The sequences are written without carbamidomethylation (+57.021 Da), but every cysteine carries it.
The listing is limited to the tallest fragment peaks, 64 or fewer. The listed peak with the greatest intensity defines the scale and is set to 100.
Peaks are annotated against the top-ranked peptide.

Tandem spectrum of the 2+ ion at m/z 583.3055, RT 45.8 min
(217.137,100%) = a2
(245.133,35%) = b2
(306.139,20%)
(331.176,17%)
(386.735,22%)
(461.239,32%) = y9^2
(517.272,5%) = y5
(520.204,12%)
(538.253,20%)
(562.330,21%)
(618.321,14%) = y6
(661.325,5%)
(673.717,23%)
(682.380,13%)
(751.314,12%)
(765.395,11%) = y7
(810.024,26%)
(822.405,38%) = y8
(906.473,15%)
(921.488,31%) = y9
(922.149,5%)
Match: LMVGFTAGQNK
Confidence: almost certain, 99%
Elemental formula: C51H84N14O15S
Theoretical neutral mass: 1164.5961 Da
Bond coverage: 5 of 10

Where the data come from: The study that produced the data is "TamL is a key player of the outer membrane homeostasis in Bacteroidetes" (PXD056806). The specimen is from Flavobacterium johnsoniae. Recorded for this sample: medium: CYE medium. The sample was digested using trypsin. The mass spectrometer used for acquisition was timsTOF Pro.